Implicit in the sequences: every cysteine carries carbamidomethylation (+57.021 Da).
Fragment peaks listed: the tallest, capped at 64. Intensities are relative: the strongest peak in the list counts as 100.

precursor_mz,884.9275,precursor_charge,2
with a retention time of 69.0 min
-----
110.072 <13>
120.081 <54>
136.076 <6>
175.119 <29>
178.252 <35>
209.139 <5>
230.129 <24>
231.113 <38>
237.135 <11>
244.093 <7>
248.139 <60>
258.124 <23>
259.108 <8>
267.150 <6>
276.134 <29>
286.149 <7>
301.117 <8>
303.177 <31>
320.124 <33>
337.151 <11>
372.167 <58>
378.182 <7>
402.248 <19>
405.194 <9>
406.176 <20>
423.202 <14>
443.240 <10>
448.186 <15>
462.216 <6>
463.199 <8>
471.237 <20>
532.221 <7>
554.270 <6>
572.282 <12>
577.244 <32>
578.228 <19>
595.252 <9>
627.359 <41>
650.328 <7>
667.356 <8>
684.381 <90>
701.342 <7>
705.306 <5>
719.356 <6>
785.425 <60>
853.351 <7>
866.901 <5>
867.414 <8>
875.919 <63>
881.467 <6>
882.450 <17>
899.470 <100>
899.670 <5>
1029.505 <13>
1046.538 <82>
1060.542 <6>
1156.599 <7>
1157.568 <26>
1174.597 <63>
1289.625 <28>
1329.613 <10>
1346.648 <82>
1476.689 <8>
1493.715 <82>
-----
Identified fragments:
m/z 175.119: y1
m/z 303.177: y2
m/z 402.248: y3
m/z 627.359: y5
m/z 684.381: y6
m/z 785.425: y7
m/z 899.470: y8
m/z 1046.538: y9
m/z 1174.597: y10
m/z 1289.625: y11
m/z 1346.648: y12
m/z 1493.715: y13
m/z 276.134: b2
m/z 423.202: b3
m/z 595.252: b5
m/z 286.149: y2-NH3
m/z 667.356: y6-NH3
m/z 881.467: y8-H2O
m/z 882.450: y8-NH3
m/z 1029.505: y9-NH3
m/z 1157.568: y10-NH3
m/z 1329.613: y12-NH3
m/z 1476.689: y13-NH3
m/z 258.124: b2-H2O
m/z 259.108: b2-NH3
m/z 405.194: b3-H2O
m/z 406.176: b3-NH3
m/z 462.216: b4-H2O
m/z 463.199: b4-NH3
m/z 577.244: b5-H2O
m/z 578.228: b5-NH3
m/z 705.306: b6-H2O
m/z 853.351: b7-NH3
m/z 248.139: a2
m/z 875.919: precursor-H2O²⁺
m/z 244.093: internal-DQ
m/z 301.117: internal-GDQ
m/z 320.124: internal-FGD
m/z 448.186: internal-FGDQ
m/z 120.081: immonium F
Match: QFFGDQFNTGPQVQR
How sure: 0.99
Formula: C79H113N23O24
Theoretical neutral mass: 1767.8329 Da
Explained intensity: 79%
Cleavages seen: 12 of 14
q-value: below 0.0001
Order not fixed by the main ion series: Q1-F2, P11-Q12

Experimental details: The sample was obtained from Moorella thermoacetica ATCC 39073. Experimental condition: strain: ATCC 39073. enzyme=trypsin. Run on Orbitrap Fusion Lumos, fragmented with HCD.